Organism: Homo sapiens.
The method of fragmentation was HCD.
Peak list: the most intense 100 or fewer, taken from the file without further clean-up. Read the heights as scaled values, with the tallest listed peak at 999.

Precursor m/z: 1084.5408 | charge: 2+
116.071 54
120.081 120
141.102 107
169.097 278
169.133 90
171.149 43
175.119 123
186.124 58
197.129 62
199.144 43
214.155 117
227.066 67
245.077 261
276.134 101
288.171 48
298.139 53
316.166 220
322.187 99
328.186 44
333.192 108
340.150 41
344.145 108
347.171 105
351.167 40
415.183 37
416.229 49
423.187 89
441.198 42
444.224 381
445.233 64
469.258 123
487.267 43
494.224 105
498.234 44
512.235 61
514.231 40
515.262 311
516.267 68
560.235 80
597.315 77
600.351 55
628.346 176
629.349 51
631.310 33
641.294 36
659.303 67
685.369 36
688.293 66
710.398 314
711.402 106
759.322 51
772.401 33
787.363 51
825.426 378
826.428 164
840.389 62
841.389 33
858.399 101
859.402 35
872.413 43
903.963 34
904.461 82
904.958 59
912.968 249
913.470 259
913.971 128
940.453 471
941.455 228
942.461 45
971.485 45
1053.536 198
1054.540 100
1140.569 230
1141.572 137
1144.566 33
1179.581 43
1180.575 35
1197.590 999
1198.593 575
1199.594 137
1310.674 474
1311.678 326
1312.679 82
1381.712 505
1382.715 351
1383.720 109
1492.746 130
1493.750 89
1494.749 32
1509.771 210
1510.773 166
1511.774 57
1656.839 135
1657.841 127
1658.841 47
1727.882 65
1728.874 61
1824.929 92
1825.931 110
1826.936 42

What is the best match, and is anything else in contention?
1. EDVPAFQALGSLN(deam)DLQFFR - 0.99

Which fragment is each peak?
120.081 is imm. F | 141.102 is int. PA-CO | 169.097 is int. PA | 169.133 is int. VP-CO | 175.119 is y1 | 197.129 is int. VP | 227.066 is b2-H2O | 245.077 is b2 | 276.134 is int. FQ | 316.166 is int. PAF | 322.187 is y2 | 344.145 is b3 | 347.171 is int. AFQ | 423.187 is b4-H2O | 441.198 is b4 | 444.224 is int. PAFQ | 469.258 is y3 | 494.224 is b5-H2O | 512.235 is b5 | 515.262 is int. PAFQA | 516.267 is int. PAFQA+i | 597.315 is y4 | 628.346 is int. PAFQAL | 629.349 is int. PAFQAL+i | 631.310 is a6 | 641.294 is b6-H2O | 659.303 is b6 | 710.398 is y5 | 711.402 is y5+i | 787.363 is b7 | 825.426 is y6 | 826.428 is y6+i | 840.389 is b8-H2O | 841.389 is b8-H2O+i | 858.399 is b8 | 859.402 is b8+i | 903.963 is y16-H2O²⁺ | 904.461 is y16-NH3²⁺ | 904.958 is y16-NH3²⁺+i | 912.968 is y16²⁺ | 913.470 is y16²⁺+i | 913.971 is y16²⁺+2i | 940.453 is y7 | 941.455 is y7+i | 942.461 is y7+2i | 971.485 is b9 | 1053.536 is y8 | 1054.540 is y8+i | 1140.569 is y9 | 1141.572 is y9+i | 1179.581 is y10-H2O | 1180.575 is y10-H2O+i | 1197.590 is y10 | 1198.593 is y10+i | 1199.594 is y10+2i | 1310.674 is y11 | 1311.678 is y11+i | 1312.679 is y11+2i | 1381.712 is y12 | 1382.715 is y12+i | 1383.720 is y12+2i | 1492.746 is y13-NH3 | 1493.750 is y13-NH3+i | 1494.749 is y13-NH3+2i | 1509.771 is y13 | 1510.773 is y13+i | 1511.774 is y13+2i | 1656.839 is y14 | 1657.841 is y14+i | 1658.841 is y14+2i | 1727.882 is y15 | 1728.874 is y15+i | 1824.929 is y16 | 1825.931 is y16+i | 1826.936 is y16+2i

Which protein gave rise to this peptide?
Zinc-alpha-2-glycoprotein (AZGP1, P25311), residues 42 to 60.

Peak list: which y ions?
y1, y2, y3, y4, y5, y6, y7, y8, y9, y10, y11, y12, y13, y14, y15 and y16.

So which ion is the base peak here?
m/z 1197.590: y10, the last 10 residues (GSLNDLQFFR), charge 1+.